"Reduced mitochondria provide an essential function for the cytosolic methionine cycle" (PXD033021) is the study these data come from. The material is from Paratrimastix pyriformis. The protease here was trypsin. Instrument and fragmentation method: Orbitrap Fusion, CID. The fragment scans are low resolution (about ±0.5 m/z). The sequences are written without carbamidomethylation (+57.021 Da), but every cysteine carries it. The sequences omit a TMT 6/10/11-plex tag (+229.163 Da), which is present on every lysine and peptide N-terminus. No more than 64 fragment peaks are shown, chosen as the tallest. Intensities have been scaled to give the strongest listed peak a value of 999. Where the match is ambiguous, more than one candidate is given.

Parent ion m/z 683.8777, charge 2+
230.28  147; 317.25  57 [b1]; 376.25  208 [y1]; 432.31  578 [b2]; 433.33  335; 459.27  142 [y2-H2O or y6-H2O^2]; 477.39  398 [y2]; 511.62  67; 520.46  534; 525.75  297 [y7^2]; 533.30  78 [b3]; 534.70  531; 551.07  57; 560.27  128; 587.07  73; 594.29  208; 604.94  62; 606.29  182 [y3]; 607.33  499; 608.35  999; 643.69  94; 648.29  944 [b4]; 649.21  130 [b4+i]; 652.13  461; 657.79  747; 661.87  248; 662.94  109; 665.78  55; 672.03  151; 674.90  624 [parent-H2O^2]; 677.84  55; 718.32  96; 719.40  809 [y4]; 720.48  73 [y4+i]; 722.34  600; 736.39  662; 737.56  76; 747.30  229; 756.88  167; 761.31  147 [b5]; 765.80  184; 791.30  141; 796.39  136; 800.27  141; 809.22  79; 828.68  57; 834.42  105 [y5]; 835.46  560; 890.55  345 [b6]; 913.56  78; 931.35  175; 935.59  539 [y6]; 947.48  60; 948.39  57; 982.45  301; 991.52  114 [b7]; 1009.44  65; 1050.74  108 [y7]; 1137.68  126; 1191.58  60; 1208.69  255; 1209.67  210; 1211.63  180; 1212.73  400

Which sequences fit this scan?
SDTDLETK
Chance of being right: 0.99

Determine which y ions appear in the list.
y1, y2, y3, y4, y5, y6 and y7.